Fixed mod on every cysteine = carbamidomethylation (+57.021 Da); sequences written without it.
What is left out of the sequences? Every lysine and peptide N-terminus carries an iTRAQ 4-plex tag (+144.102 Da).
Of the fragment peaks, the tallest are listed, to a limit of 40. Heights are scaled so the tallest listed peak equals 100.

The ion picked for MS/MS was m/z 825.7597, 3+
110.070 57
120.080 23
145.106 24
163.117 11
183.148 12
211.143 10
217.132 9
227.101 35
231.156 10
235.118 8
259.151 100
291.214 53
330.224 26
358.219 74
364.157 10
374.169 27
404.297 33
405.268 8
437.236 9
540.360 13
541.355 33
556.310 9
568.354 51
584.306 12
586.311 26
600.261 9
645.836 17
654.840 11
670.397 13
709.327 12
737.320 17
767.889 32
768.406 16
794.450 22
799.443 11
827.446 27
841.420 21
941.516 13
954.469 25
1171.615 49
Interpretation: NVPLPEFPEHPFQEEHLK (firm)
Chemical formula: C110[13C]6H171N27[15N]2O31
Error: -10.7 ppm
Intensity explained: 91%
Bonds covered: 12 of 17
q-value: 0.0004
From protein: Insulin-degrading enzyme (IDE, P14735)
Residues: 282-299
Organism: Homo sapiens
Neutral mass: 2474.257 Da
Order not fixed by the main ion series: P3-L4, P5-E6, P8-E9, P11-Q13
Peak annotations: 291.21 (y1); 404.30 (y2); 541.36 (y3); 670.40 (y4); 799.44 (y5); 1171.62 (y8); 586.31 (y8++); 654.84 (y9++); 767.89 (y11++); 841.42 (y12++); 954.47 (y14++); 259.15 (b1); 358.22 (b2); 568.35 (b4); 794.45 (b6); 941.52 (b7); 645.84 (y9-H2O++); 231.16 (a1); 330.22 (a2); 540.36 (a4); 183.15 (PL-CO internal); 211.14 (PL internal); 227.10 (PE internal); 235.12 (HP internal); 364.16 (PEH internal); 374.17 (PEF internal); 437.24 (PLPE internal); 584.31 (PLPEF internal); 600.26 (PEFPE internal); 737.32 (PEFPEH internal); 110.07 (immonium H); 120.08 (immonium F); 145.11 (intact tag)

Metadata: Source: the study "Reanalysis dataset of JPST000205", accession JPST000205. Sample species: Homo sapiens. iTRAQ 4-plex labelled peptides from HCT116 clones, SCX fractionation, reversed-phase LC-MS/MS on LTQ Orbitrap Velos with HCD (and CID) fragmentation. Experimental condition: strain: HCT116; material: cells; health: colorectal cancer; itraq mix: metastatic clone (116, 117) vs non-metastatic parent clone (114, 115). Proteins were digested with trypsin. Note that the instrument was LTQ Orbitrap Velos.